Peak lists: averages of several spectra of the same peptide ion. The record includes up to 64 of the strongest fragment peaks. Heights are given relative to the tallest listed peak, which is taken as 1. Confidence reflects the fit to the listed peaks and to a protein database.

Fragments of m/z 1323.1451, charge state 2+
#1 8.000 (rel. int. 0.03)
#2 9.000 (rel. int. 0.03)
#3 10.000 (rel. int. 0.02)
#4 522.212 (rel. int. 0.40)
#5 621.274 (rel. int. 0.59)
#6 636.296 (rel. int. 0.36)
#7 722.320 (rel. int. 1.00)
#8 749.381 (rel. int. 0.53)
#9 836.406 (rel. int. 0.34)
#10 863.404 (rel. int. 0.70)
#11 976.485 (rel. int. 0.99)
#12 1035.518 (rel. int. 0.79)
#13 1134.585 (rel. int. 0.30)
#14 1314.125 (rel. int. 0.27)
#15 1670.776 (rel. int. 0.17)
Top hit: TEYQLIDISEDGFVSLLTSDGNTK [90%]
Molecular formula: C115H181N27O44 | Calculated mass: 2644.2756 Da | Share of listed intensity explained: 77% | Bonds covered: 7 of 23 | Protein's organism: Zea mays
Annotated peaks: {"b4": 522.21, "y6": 621.27, "y7": 722.32, "b7": 863.40, "b8": 976.49, "y10": 1035.52, "y11": 1134.59, "precursor-H2O++": 1314.13}

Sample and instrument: The sample under study is from Zea mays. Fragmentation = CID.